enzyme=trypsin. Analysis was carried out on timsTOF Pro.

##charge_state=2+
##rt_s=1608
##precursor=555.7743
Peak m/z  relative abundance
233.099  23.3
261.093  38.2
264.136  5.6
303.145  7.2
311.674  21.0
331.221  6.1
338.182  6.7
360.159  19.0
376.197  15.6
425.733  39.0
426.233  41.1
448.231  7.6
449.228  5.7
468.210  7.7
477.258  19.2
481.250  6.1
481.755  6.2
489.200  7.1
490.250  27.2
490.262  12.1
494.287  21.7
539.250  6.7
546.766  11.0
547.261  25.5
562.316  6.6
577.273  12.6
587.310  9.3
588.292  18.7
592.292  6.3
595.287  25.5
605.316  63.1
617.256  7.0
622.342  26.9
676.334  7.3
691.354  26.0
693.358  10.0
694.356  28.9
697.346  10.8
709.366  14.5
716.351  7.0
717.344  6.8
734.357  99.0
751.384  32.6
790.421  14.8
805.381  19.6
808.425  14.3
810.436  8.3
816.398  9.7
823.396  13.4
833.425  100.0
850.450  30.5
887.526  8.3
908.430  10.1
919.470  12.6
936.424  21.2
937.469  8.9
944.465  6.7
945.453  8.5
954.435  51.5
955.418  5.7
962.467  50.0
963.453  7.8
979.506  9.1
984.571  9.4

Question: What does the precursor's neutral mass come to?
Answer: Multiplying (m/z − 1.00728) by 2 gives a neutral mass of 1109.534 Da.

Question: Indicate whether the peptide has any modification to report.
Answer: Negative.

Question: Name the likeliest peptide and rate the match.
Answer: MEVEQYRR (confidence 0.99)

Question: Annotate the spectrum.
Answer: 233.099 = a2 | 261.093 = b2 | 311.674 = y4 2+ | 331.221 = y2 | 360.159 = b3 | 376.197 = y5 2+ | 425.733 = y6 2+ | 426.233 = y6 2+ isotope | 448.231 = internal QYR | 477.258 = y3-NH3 | 481.250 = y7-H2O 2+ | 481.755 = y7-H2O 2+ isotope | 489.200 = b4 | 490.250 = y7 2+ | 494.287 = y3 | 546.766 = prec-H2O 2+ | 547.261 = prec-NH3 2+ | 577.273 = internal EQYR | 605.316 = y4-NH3 | 617.256 = b5 | 622.342 = y4 | 734.357 = y5-NH3 | 751.384 = y5 | 833.425 = y6-NH3 | 850.450 = y6 | 908.430 = a7 | 936.424 = b7 | 962.467 = y7-NH3 | 979.506 = y7

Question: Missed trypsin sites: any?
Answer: 1 altogether: after R7.

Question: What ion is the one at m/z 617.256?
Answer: The signal at m/z 617.256 corresponds to b5, namely the first 5 residues (MEVEQ), charge 1+.